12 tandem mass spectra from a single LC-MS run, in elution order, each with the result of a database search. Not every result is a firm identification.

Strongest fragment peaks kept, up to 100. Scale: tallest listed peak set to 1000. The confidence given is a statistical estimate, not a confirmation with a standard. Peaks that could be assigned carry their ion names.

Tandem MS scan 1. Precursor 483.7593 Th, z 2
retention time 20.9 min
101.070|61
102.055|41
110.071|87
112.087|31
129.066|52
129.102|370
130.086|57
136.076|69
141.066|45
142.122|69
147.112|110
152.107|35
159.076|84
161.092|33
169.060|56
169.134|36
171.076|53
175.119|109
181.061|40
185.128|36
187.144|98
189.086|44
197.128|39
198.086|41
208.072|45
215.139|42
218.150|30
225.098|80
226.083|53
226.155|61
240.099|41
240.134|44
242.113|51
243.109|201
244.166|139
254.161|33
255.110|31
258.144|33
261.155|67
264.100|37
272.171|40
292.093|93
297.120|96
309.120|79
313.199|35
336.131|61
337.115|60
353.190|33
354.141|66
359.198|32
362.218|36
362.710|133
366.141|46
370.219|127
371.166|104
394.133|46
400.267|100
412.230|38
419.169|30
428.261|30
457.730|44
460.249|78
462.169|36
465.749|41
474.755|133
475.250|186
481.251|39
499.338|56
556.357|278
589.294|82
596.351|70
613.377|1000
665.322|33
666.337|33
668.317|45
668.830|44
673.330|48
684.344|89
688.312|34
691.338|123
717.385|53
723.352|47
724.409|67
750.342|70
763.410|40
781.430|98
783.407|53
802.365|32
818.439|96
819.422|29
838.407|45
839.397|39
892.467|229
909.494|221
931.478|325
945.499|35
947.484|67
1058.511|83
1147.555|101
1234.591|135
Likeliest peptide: unknown
A peptide near this m/z would explain some peaks: LTSAEETKEGQQK (3+, m/z 483.58): y1 147.112, b2 215.139, y4 460.249, y5 589.294, y6 717.385, y7 818.439, y8 947.484, y10 1147.555, y11 1234.591

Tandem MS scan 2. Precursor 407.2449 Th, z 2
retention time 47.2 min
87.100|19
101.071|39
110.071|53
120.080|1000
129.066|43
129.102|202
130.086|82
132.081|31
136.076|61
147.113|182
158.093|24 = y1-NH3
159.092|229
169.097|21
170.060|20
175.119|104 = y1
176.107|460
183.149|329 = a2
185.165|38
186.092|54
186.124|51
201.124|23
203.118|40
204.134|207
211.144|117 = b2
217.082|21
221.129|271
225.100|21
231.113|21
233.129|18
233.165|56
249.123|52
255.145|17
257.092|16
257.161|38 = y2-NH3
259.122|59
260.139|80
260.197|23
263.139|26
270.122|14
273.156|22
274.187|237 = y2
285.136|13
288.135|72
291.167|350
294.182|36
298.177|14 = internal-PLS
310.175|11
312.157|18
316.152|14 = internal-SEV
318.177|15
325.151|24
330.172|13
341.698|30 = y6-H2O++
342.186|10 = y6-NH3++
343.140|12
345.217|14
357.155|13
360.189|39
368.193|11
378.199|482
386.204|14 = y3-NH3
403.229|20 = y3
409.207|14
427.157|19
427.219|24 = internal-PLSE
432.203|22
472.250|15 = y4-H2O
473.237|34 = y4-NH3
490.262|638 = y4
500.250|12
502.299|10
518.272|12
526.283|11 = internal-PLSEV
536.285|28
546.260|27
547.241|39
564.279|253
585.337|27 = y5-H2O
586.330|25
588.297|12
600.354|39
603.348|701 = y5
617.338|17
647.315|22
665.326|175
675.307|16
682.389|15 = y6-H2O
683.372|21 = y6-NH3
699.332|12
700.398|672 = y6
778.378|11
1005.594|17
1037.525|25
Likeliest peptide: IPLSEVR, firm, 98%
Formula: C36H64N10O11
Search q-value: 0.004
Likely interfering peptide: FTWSSGK (2+, m/z 406.70): y1 147.113, y2 204.134, b2 249.123, y3 291.167, y4 378.199, y5 564.279, y6 665.326

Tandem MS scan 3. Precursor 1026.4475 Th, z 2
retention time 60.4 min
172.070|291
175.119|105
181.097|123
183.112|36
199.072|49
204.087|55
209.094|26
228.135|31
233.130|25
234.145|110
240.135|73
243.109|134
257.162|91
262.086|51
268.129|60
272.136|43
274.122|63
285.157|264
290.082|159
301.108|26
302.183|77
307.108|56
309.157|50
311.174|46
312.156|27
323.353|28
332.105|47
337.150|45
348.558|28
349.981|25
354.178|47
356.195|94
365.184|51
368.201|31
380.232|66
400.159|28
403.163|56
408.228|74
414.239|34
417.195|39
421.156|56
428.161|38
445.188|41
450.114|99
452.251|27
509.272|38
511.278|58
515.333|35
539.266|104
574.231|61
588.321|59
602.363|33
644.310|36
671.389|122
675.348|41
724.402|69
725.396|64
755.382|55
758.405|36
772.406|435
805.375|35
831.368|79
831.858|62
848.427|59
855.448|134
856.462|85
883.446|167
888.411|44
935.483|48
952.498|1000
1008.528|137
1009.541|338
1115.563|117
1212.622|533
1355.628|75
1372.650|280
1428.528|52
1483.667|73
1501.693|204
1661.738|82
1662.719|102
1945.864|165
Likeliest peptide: no confident match

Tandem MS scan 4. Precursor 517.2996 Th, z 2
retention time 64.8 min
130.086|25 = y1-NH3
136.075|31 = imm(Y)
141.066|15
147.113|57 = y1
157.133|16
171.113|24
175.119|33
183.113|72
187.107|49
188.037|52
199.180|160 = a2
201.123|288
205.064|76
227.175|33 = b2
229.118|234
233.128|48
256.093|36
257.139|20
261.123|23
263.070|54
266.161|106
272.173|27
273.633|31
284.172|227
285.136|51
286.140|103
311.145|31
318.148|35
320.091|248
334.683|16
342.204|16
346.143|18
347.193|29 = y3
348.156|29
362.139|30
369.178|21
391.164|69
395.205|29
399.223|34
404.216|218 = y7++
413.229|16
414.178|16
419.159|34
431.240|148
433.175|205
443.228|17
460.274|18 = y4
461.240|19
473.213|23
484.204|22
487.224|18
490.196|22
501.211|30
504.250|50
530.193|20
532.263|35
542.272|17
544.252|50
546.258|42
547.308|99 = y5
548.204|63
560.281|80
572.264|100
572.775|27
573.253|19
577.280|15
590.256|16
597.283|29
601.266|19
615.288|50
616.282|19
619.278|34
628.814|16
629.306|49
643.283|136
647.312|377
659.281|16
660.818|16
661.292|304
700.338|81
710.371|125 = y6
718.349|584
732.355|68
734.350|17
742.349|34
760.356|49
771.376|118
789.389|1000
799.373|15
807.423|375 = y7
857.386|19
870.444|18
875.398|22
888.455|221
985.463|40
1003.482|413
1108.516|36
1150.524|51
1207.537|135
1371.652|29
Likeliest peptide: IIPYSLAEK, good, 90%
Formula: C49H80N10O14
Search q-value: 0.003

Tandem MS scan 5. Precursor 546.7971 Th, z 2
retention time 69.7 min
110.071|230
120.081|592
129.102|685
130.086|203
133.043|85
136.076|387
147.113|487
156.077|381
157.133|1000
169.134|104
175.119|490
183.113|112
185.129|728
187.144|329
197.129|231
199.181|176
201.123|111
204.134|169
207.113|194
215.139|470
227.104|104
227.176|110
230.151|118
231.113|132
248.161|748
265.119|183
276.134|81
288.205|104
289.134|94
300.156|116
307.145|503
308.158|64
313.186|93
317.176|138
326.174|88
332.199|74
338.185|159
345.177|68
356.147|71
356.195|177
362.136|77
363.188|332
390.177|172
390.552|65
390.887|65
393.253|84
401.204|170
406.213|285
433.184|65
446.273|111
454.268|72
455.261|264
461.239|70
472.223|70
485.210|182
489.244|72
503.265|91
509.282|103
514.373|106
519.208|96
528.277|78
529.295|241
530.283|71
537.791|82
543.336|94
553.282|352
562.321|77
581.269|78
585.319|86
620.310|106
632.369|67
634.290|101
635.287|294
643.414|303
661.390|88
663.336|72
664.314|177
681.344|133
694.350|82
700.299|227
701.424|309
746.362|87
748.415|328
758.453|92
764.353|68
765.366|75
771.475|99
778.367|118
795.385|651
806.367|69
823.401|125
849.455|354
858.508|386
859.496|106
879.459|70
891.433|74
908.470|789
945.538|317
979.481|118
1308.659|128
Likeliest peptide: not identified

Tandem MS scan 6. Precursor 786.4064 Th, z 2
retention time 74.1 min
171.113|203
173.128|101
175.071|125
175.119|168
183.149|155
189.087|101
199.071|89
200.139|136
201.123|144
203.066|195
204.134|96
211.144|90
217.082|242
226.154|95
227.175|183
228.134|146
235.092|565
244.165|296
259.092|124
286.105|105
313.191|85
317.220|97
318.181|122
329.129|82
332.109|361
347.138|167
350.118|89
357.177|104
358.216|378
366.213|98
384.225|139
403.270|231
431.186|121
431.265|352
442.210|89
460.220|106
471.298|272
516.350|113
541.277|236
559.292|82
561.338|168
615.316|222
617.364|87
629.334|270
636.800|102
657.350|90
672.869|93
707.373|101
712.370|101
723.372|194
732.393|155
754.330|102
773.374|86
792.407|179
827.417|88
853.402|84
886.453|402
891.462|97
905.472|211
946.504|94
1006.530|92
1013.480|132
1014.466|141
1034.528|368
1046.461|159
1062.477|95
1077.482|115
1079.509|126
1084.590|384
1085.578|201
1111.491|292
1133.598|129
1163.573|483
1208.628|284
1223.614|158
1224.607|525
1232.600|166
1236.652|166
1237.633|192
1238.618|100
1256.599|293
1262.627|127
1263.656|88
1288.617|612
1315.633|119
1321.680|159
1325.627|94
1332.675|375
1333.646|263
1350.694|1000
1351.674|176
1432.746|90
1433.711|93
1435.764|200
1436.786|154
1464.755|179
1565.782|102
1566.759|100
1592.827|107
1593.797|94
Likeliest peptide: no confident match

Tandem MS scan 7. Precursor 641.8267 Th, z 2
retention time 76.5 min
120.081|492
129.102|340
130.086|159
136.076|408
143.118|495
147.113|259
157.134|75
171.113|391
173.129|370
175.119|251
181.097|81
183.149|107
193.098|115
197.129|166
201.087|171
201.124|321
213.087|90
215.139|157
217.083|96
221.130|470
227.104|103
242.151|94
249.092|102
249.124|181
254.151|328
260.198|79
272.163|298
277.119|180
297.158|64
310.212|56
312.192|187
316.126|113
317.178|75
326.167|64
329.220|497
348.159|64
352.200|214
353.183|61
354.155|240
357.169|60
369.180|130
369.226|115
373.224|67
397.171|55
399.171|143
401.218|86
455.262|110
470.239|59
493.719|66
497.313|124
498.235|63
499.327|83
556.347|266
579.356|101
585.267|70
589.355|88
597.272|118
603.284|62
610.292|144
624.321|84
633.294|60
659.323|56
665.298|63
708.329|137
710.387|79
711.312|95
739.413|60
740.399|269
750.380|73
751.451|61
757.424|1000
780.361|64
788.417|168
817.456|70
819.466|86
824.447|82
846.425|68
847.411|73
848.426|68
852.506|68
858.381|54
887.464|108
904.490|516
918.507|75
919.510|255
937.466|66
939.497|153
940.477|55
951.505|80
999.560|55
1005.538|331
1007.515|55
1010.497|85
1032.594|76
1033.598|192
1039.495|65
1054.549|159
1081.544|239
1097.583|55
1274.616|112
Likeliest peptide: none found

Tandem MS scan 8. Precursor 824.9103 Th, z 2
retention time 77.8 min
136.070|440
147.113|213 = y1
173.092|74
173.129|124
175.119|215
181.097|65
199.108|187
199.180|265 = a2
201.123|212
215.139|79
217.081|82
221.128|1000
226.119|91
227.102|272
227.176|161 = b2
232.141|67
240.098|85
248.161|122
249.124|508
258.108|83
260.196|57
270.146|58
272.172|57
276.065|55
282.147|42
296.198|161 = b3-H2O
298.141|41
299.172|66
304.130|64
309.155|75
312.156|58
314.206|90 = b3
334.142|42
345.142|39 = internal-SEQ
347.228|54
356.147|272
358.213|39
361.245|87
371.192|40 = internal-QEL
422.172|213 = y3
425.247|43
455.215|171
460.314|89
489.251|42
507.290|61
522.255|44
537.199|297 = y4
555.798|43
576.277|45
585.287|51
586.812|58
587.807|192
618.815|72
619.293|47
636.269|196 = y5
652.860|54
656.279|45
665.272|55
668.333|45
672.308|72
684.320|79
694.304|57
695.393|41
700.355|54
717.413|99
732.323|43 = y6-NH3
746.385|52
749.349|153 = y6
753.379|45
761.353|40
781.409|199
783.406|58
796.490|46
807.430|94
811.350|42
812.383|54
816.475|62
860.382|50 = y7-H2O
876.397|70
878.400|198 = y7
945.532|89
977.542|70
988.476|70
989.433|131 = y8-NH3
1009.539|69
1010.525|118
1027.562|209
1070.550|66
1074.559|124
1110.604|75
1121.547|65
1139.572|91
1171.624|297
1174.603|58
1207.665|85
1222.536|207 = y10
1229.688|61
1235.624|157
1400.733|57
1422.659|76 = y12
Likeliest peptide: LLSLSEQELVDC(+57.02)DK, firm, 99%
Formula: C69H117N17O27S
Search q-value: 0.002

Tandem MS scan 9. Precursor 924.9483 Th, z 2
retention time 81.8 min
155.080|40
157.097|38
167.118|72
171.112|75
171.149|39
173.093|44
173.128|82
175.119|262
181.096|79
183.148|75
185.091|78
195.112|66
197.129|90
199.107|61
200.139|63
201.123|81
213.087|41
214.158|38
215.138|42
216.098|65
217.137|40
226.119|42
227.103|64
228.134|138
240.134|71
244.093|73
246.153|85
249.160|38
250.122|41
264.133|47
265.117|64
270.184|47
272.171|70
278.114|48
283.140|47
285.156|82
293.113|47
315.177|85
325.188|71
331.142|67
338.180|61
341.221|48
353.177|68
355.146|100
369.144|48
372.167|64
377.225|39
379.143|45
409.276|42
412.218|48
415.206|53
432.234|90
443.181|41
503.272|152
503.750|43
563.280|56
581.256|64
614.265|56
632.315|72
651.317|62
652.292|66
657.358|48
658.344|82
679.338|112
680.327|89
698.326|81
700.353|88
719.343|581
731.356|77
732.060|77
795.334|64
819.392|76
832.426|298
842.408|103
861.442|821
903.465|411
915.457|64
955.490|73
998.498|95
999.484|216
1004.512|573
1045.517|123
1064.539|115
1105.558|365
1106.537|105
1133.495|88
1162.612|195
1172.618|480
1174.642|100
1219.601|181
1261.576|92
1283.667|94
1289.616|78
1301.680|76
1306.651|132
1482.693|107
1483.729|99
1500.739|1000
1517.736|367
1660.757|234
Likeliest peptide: unknown

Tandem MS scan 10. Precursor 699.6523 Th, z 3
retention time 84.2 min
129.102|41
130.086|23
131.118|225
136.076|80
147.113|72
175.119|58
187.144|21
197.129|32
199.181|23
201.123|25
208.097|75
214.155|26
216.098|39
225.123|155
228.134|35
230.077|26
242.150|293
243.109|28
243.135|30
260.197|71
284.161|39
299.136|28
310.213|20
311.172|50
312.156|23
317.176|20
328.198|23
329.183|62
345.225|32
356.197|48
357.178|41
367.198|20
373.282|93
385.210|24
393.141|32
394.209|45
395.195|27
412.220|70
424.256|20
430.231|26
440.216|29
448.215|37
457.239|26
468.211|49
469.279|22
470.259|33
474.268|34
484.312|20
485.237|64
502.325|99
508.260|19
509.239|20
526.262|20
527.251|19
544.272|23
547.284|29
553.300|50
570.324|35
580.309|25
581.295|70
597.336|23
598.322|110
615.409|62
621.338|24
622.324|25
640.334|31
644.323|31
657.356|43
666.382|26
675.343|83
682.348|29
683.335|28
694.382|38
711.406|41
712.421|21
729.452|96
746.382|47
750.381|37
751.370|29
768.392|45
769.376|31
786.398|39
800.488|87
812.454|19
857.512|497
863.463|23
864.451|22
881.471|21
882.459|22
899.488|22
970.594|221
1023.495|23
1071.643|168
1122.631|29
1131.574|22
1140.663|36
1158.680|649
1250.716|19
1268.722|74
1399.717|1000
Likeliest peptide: no confident match
A peptide near this m/z would explain some peaks: LQSTLGANLELLK (2+, m/z 700.41): y1 147.113, b2 242.150, y2 260.197, b3 329.183, y3 373.282, b4 430.231, y4 502.325, y5 615.409, y6 729.452, y7 800.488, y8 857.512, y9 970.594, y10 1071.643, y11 1158.680

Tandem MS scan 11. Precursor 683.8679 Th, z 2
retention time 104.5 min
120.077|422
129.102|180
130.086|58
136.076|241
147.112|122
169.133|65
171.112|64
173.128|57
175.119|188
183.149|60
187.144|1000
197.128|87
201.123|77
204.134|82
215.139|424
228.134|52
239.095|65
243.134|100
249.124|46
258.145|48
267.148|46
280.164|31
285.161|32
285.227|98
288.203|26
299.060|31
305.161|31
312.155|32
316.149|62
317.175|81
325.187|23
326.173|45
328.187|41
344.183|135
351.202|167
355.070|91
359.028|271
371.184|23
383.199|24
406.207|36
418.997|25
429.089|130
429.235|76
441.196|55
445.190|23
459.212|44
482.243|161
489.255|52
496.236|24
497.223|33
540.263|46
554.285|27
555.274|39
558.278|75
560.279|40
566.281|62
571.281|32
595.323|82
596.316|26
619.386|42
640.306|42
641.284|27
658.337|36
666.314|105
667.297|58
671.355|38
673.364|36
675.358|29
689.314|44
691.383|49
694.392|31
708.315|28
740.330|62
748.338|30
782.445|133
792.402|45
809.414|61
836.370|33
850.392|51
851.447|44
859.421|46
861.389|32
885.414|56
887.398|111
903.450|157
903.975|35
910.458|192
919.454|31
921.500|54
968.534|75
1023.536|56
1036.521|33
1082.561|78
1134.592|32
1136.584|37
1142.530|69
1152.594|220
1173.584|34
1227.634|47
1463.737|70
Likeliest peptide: no reliable match

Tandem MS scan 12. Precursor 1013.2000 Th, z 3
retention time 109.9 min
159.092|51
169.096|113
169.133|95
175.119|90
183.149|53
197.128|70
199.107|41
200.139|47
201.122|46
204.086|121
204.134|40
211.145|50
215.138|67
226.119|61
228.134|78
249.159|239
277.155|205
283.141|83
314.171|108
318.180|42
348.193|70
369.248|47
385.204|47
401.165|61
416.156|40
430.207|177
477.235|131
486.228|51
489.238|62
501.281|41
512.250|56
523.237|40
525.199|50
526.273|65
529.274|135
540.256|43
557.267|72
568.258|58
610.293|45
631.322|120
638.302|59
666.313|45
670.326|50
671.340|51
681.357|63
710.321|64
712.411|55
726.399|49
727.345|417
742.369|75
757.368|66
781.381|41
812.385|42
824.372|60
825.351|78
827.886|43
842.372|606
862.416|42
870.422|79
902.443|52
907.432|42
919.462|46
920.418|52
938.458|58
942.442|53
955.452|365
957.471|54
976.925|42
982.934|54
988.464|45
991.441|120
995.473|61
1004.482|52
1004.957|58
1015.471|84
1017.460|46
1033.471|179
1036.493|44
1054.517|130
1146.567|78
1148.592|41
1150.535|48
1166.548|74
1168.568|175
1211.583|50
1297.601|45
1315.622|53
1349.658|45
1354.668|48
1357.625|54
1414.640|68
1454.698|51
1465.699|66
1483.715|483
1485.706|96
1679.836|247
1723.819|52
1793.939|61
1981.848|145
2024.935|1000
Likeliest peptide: not identified

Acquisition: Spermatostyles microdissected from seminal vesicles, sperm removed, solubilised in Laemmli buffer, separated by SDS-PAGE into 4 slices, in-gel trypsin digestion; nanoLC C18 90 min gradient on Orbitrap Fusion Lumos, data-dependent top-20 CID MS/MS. The proteins had been digested by trypsin. The instrument was Orbitrap Fusion Lumos.